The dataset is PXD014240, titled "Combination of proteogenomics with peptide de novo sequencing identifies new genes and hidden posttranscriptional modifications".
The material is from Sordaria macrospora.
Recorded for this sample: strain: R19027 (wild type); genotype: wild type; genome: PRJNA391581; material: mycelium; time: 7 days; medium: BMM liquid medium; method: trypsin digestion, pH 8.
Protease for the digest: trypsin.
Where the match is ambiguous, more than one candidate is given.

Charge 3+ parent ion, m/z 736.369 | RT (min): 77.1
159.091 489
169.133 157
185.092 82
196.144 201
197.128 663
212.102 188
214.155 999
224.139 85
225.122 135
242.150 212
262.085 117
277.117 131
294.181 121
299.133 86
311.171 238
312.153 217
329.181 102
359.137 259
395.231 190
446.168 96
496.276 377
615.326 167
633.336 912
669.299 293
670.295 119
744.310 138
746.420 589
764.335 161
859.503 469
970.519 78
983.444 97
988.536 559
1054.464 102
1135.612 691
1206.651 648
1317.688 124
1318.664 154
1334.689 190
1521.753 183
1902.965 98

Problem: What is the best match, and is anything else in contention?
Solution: QISPNM(+15.99)WQAFELIHTTFK [99%]

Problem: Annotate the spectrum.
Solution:
214.155  a2
633.336  y5
1135.612  y9
1206.651  y10
746.420  y6
988.536  y8
159.091  imm(W)
859.503  y7
496.276  y4
669.299  b6-H2O
359.137  int(PNM(+15.99))
311.171  b3-H2O
312.153  b3-NH3
242.150  b2
395.231  y3
212.102  int(PN)
615.326  y5-H2O
744.310  int(PNM(+15.99)WQA)
225.122  b2-NH3
277.117  int(FE)
1317.688  y11-NH3
294.181  y2
262.085  int(NM(+15.99))
329.181  b3
983.444  b8-H2O
446.168  int(SPNM(+15.99))
299.133  int(SPN)
224.139  b2-H2O
185.092  int(SP)